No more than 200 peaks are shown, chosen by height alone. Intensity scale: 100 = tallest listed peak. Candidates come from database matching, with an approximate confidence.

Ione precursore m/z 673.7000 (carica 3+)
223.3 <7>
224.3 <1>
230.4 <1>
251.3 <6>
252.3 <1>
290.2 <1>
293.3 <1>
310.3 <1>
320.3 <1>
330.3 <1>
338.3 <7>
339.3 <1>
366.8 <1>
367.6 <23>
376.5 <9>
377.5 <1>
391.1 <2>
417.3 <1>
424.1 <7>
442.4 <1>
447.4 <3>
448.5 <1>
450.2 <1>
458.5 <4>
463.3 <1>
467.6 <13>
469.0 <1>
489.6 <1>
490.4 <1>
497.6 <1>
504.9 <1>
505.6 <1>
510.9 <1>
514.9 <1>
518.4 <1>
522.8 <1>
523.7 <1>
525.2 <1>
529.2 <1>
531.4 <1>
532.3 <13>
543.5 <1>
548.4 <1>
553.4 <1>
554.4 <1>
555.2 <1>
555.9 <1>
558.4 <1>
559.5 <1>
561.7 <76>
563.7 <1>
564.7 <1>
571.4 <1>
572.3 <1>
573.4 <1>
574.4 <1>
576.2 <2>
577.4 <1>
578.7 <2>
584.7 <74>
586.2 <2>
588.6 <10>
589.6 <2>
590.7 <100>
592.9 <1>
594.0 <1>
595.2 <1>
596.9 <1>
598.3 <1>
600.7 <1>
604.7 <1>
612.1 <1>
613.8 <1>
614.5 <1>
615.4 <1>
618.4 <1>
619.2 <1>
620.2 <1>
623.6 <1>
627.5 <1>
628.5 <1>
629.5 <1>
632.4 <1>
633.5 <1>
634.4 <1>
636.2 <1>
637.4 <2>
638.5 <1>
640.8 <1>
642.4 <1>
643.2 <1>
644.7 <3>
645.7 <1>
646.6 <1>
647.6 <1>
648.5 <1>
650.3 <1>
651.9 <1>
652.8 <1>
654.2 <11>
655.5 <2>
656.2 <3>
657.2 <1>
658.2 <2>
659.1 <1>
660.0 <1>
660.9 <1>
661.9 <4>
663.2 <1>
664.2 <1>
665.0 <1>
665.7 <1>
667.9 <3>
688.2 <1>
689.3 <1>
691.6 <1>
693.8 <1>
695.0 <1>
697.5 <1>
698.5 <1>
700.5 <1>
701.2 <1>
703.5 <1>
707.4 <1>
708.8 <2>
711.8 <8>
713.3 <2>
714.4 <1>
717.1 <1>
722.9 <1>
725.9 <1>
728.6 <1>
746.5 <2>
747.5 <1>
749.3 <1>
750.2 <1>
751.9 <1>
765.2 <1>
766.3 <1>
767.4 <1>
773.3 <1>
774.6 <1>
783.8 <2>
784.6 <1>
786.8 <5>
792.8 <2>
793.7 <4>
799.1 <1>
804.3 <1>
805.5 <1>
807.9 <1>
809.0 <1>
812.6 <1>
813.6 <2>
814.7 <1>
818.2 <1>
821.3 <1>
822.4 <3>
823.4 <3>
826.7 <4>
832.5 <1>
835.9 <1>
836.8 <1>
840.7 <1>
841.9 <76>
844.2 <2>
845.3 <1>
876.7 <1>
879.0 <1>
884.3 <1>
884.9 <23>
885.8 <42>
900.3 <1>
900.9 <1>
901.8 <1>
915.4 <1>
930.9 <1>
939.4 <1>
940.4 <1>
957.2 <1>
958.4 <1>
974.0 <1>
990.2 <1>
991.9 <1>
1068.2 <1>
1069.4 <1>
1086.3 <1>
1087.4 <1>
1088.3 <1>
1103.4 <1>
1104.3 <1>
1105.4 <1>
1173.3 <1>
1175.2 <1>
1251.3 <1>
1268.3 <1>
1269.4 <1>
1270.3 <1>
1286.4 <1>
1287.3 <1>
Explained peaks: 376.5 [y1], 367.6 [y2++], 424.1 [y3++], 467.6 [y4++], 532.3 [y5++], 588.6 [y6++], 654.2 [y7++], 711.8 [y8++], 841.9 [y10++], 561.7 [y10+++], 884.9 [y11++], 590.7 [y11+++], 251.3 [b2], 338.3 [b3], 822.4 [b12++], 584.7 [y11-H2O+++], 813.6 [b12-H2O++], 223.3 [a2], 667.9 [precursor-H2O+++], 377.5 [y1 M+1]
Peptide: SYSPYDMLESIK[TMT6plex]K[TMT6plex] [very strong, 99%]
PTMs: a TMT 6/10/11-plex tag on K12 and a TMT 6/10/11-plex tag on K13; Elemental formula: C86[13C]8H149N17[15N]2O27S; Monoisotopic mass: 2018.0800 Da; Error: -0.9 ppm; Share of listed intensity explained: 69%; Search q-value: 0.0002; From protein: Annexin A2 (Anxa2, P07356); Location: 234-246; Residues whose order the peaks leave open: S1-Y2, P4-Y5

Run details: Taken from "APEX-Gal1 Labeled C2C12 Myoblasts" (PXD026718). Organism(s): Mus musculus. The sample: strain: C2C12; material: myoblast cells; treatment: APEX-galectin-1 proximity labeling; extract: streptavidin enrichment of biotinylated proteins. The proteins were cleaved with trypsin. MS/MS on Orbitrap Fusion, fragmentation by CID. Fragment m/z values are accurate only to about 0.5.